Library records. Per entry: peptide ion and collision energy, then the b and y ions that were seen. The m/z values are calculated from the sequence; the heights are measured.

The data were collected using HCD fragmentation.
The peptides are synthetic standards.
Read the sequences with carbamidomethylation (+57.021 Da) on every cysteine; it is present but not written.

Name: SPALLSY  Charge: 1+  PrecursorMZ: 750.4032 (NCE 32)
182.0812/2 "y1"
185.0921/7 "b2"
256.1292/61 "b3"
269.1132/9 "y2"
369.2133/100 "b4"
382.1973/4 "y3"
482.2973/66 "b5"
495.2813/4 "y4"
569.3293/20 "b6"
663.3712/3 "y6"

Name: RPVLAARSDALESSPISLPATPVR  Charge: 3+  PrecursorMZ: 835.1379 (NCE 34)
175.1190/63 "y1"
186.1237/26 "y3++"
371.2401/16 "y3"
382.7481/11 "b7++"
483.7776/100 "b9++"
519.2961/5 "b10++"
640.3777/89 "y6"
683.8755/11 "b13++"
727.3915/21 "b14++"
753.4617/11 "y7"
832.4600/5 "b16++"
840.4938/32 "y8"
875.9760/16 "b17++"
932.5180/16 "b18++"
953.5778/5 "y9"
1016.5629/5 "b20++"
1050.6306/42 "y10"
1125.6262/5 "y22++"
1137.6626/11 "y11"
1174.1526/37 "y23++"
1224.6947/21 "y12"
1353.7373/5 "y13"
1537.8584/21 "y15"

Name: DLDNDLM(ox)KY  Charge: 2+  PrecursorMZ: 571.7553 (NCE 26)
182.0812/13 "y1"
229.1183/40 "b2"
310.1761/26 "y2"
344.1452/13 "b3"
457.2115/15 "y3"
457.6998/3 "y7++"
458.1881/6 "b4"
481.2184/1 "b8++"
514.2419/4 "y8++"
570.2956/11 "y4"
573.2151/6 "b5"
685.3225/14 "y5"
686.2991/7 "b6"
799.3655/26 "y6"
833.3345/9 "b7"
914.3924/100 "y7"
961.4295/5 "b8"

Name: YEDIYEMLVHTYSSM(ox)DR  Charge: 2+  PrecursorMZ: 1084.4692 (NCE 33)
175.1190/25 "y1"
290.1459/4 "y2"
293.1132/38 "b2"
408.1401/100 "b3"
506.7113/4 "y8++"
521.2242/28 "b4"
524.2133/3 "y4"
611.2454/11 "y5"
612.7875/1 "y10++"
678.3077/1 "y11++"
684.2875/9 "b5"
742.8290/2 "y12++"
774.3087/16 "y6"
813.3301/15 "b6"
824.3607/7 "y13++"
875.3564/26 "y7"
880.9028/5 "y14++"
938.4162/4 "y15++"
944.3706/12 "b7"
1012.4153/57 "y8"
1057.4547/6 "b8"
1111.4836/25 "y9"
1156.5231/4 "b9"
1224.5677/12 "y10"
1293.5820/8 "b10"
1355.6083/9 "y11"
1484.6509/5 "y12"
1647.7141/4 "y13"

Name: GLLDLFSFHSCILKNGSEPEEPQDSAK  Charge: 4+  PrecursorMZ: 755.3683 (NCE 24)
147.1128/6 "y1"
171.1128/60 "b2"
218.1499/2 "y2"
284.1969/36 "b3"
305.1819/9 "y3"
323.1638/23 "y6++"
399.2238/38 "b4"
420.2089/4 "y4"
500.7327/74 "y9++"
512.3079/21 "b5"
645.3203/55 "y6"
659.3763/9 "b6"
709.3322/13 "y19+++"
758.3497/17 "y14++"
774.3629/17 "y7"
787.3656/26 "y21+++"
814.8917/4 "y15++"
836.3884/83 "y22+++"
873.4558/2 "b15++"
874.0831/45 "y23+++"
903.4054/9 "y8"
912.4254/100 "y24+++"
950.1201/72 "y25+++"
951.4491/57 "y17++"
994.9651/11 "y18++"
1000.4582/45 "y9"
1010.0038/15 "b18++"
1063.4946/6 "y19++"
1123.0515/2 "b20++"
1129.5007/4 "y10"
1180.5448/4 "y21++"
1216.5328/4 "y11"
1273.5543/4 "y12"

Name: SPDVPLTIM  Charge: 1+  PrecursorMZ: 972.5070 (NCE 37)
150.0583/2 "y1"
185.0921/17 "b2"
263.1424/5 "y2"
300.1190/100 "b3"
364.1901/2 "y3"
399.1874/13 "b4"
496.2402/3 "b5"
574.3269/6 "y5"